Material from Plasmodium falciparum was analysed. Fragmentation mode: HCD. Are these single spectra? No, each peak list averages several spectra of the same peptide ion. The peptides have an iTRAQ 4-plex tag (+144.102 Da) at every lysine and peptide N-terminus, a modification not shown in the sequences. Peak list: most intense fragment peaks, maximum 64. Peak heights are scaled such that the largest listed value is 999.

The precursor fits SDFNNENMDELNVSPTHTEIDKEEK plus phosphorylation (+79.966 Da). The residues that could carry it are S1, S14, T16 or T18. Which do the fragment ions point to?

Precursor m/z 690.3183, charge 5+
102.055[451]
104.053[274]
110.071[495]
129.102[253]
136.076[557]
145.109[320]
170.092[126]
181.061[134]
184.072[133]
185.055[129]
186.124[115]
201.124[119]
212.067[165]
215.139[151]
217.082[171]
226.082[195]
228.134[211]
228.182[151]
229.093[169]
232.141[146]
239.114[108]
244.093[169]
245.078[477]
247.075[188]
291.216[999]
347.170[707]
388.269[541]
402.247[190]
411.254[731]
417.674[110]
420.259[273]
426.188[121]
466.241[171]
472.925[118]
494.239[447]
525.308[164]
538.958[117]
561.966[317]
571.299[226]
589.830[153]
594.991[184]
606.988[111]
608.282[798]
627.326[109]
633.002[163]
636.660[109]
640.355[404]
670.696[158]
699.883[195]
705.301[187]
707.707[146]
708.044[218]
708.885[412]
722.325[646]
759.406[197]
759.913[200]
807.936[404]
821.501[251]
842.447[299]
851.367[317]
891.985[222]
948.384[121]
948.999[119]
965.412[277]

ion(s): y11+++ at 538.958, y10++ at 759.406 and y11++ at 807.936 | fits: S14 | does not fit: T16. y8++ at 640.355, y9++ at 708.885 and y11++ at 807.936 can be matched with the modification on S14, but not with it on T18. b2 at 347.170, b4 at 608.282 and b5 at 722.325: consistent with S14, not with S1. The modification resides on S14; written in full, SDFNNENMDELNVS[+79.9663]PTHTEIDKEEK.

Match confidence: firm
Marked peaks:
y1: 291.22
b4: 608.28
y4++: 411.25
b2: 347.17
b5: 722.33
imm H: 110.07
int DE: 245.08
imm E: 102.06
b3: 494.24
y9++: 708.89
y11++: 807.94
y8++: 640.36
tag ion: 145.11
b6: 851.37
y12-H3PO4++: 842.45
b7: 965.41
imm M: 104.05
y2: 420.26
y4: 821.50
y13-H3PO4++: 891.99
int LN: 228.13
y10++ M+1: 759.91
y10++: 759.41
int NE-H2O: 226.08
y9-H2O++: 699.88
y2-H2O: 402.25
int MD: 247.08
b5-NH3: 705.30
a3: 466.24
int DE-CO: 217.08
int NN: 229.09
int NE: 244.09
y6++: 525.31
y7++: 589.83
b1: 232.14
b7-NH3: 948.38
y14-H3PO4++: 949.00
y9+++: 472.93
y11+++: 538.96
int TH: 239.11